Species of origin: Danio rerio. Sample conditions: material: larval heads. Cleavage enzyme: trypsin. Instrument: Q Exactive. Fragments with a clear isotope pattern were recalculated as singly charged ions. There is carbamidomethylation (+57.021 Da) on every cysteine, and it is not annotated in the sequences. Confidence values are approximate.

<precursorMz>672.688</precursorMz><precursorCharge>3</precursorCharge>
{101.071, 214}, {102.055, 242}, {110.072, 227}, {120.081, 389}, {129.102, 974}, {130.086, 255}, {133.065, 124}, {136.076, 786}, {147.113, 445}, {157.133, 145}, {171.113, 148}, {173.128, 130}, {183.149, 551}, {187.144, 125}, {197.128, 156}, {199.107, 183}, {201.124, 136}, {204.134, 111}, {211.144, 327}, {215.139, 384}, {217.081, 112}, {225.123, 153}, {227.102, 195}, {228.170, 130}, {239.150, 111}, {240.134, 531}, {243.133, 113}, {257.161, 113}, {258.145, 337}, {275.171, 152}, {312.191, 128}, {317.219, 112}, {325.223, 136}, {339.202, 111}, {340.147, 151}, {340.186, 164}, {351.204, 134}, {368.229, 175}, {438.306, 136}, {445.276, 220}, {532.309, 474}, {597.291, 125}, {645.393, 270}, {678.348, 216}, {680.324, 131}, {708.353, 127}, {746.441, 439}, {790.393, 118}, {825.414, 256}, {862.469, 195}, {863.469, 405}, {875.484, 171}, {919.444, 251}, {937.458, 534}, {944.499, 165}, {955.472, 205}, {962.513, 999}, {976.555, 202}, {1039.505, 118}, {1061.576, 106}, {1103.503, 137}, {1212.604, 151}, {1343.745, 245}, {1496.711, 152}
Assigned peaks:
m/z 962.513: y9
m/z 129.102: y1-H2O
m/z 937.458: b8-H2O
m/z 240.134: b2-H2O
m/z 532.309: y5
m/z 147.113: y1
m/z 746.441: y7
m/z 258.145: b2
m/z 645.393: y6
m/z 130.086: y1-NH3
m/z 102.055: a1
m/z 445.276: y4
m/z 101.071: Q immonium
m/z 955.472: b8
m/z 875.484: y8
m/z 944.499: y9-H2O
m/z 340.186: int(PEL)
m/z 275.171: y2
m/z 708.353: b6-H2O
m/z 597.291: int(PELEQ)
m/z 257.161: y2-H2O
m/z 1061.576: y10
Candidate: EKPELEQTVSETLSGLQK
Probability: 0.99
Elemental formula: C86H146N22O33 | Theoretical neutral mass: 2015.0423 Da | Explained intensity: 46% | Bond coverage: 10 of 17 | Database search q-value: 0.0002 | Protein: Spectrin beta chain (sptbn2, A0AB32TRJ9) | Protein's organism: Danio rerio | Neutral mass: 2015.042 Da